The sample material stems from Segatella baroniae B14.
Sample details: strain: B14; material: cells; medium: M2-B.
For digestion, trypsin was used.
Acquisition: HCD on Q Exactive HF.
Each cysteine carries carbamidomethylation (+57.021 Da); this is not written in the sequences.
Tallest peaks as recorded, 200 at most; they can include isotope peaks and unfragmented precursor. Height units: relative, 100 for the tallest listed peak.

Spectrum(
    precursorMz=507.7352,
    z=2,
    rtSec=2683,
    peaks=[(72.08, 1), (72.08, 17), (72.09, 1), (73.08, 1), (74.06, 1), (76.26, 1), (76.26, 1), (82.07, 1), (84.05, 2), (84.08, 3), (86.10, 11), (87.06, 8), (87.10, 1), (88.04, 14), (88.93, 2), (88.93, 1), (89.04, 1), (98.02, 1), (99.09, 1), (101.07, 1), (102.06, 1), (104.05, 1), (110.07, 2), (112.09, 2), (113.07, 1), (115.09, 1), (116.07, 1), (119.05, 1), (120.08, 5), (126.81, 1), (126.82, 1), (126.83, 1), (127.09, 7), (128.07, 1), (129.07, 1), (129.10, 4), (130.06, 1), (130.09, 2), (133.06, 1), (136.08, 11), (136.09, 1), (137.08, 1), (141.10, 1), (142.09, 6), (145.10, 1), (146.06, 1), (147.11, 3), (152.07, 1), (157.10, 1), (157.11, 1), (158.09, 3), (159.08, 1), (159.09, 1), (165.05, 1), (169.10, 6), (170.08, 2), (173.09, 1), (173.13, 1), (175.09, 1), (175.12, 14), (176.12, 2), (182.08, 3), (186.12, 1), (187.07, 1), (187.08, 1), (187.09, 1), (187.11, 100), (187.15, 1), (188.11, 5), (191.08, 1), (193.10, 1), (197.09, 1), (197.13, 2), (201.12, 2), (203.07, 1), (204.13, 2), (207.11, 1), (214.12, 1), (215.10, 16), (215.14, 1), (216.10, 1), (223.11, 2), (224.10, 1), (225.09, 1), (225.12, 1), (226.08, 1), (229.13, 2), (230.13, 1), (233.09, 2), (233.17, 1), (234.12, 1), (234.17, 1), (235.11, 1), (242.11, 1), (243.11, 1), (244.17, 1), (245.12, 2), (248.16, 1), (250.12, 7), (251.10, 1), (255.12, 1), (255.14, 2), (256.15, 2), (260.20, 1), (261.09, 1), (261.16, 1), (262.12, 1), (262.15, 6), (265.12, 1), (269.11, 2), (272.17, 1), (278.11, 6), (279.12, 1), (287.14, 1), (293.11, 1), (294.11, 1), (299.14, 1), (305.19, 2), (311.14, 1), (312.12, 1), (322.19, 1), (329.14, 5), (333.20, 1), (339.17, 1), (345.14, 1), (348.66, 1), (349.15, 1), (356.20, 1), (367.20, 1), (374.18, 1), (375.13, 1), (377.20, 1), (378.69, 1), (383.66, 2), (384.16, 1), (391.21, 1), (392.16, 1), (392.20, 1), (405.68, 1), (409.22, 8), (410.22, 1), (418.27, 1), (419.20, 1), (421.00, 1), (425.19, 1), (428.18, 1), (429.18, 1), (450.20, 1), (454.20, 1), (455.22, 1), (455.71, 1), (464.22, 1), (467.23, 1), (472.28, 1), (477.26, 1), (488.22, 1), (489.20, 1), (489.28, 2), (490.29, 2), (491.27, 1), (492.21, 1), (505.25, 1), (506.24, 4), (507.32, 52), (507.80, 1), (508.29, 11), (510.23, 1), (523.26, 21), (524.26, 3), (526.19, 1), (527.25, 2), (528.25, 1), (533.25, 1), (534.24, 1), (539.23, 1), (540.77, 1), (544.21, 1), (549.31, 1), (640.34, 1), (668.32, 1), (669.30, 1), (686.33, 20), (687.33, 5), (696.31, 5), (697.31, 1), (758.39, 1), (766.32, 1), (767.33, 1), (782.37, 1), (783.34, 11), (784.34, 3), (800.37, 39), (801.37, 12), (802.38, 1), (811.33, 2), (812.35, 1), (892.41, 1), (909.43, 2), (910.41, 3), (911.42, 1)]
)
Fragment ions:
Imm-V 72.08
Imm-V M+1 73.08
Imm-N 87.06
a1 88.04
Imm-R-NH3 112.09
Imm-F 120.08
Imm-Y 136.08
Imm-Y M+1 137.08
y1-H2O 157.11
y1-NH3 158.09
y1 175.12
y1 M+1 176.12
internal VN-CO 186.12
a2 187.11
a2 M+1 188.11
b2-H2O 197.09
internal FS-CO 207.11
internal VN 214.12
b2 215.10
b2 M+1 216.10
internal NF-CO 234.12
internal FS 235.11
y2-NH3 245.12
internal NY-CO 250.12
internal NF 262.12
y2 262.15
internal NY 278.11
internal NY M+1 279.12
b3-H2O 311.14
b3-NH3 312.12
b3 329.14
internal NFS 349.15
y3-H2O 391.21
internal NYN 392.16
y3-NH3 392.20
y3 409.22
y3 M+1 410.22
b4 492.21
y4-H2O 505.25
y4 523.26
y4 M+1 524.26
internal NYNF 539.23
y5-H2O 668.32
y5-NH3 669.30
y5 686.33
y5 M+1 687.33
y6-NH3 783.34
y6-NH3 M+1 784.34
y6 800.37
y6 M+1 801.37
Best match: DVNYNFSR
Est. probability: 0.99
Modifications: none
Chemical formula: C44H63N13O15
Calculated mass: 1013.4567 Da
Explained intensity: 61%
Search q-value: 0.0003
Protein match: Xylose isomerase domain protein TIM barrel (PBR_1237, D8DYY8)
Position in protein: 260-267